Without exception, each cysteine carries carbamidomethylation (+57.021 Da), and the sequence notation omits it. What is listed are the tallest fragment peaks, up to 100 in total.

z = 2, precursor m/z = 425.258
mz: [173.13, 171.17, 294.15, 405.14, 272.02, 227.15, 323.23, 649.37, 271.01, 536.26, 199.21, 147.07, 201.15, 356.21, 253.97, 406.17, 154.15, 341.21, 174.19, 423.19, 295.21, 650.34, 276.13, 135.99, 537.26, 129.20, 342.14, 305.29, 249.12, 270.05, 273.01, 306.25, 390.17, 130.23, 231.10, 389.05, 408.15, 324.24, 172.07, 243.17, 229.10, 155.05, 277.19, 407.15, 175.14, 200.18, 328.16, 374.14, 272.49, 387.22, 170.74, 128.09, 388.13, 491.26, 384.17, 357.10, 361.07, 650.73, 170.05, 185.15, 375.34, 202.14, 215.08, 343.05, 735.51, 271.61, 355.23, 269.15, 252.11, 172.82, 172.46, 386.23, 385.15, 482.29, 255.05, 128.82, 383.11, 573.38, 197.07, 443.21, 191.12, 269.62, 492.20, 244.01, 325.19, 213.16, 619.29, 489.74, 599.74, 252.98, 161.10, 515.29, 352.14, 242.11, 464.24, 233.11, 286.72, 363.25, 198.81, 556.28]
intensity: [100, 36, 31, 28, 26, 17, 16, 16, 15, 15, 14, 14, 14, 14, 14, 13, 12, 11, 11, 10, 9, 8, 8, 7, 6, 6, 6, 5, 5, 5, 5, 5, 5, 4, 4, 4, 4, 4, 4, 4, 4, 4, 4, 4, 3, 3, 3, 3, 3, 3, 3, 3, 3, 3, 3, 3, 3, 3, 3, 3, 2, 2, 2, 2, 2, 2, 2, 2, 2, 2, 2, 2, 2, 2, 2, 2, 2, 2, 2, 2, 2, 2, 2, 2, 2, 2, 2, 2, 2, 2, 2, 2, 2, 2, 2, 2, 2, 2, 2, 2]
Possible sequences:
#1 SLLIEFK [firm, 98%]
Calculated mass: 848.5008 Da
Explained intensity: 37%
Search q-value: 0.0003
Protein's organism: Trichodesmium erythraeum
Precursor neutral mass: 848.501 Da
Stretches of unproven order: S1-L2
Explained peaks:
mz,ion
147.07,y1
294.15,y2
423.19,y3
536.26,y4
649.37,y5
201.15,b2
276.13,y2-H2O
405.14,y3-H2O
173.13,a2
537.26,y4 M+1
650.34,y5 M+1

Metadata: Origin (species): Trichodesmium erythraeum IMS101. Conditions of this sample: strain: IMS101. Proteins were proteolysed with trypsin. Instrument for these spectra: Orbitrap Fusion. Fragment m/z values are accurate only to about 0.5.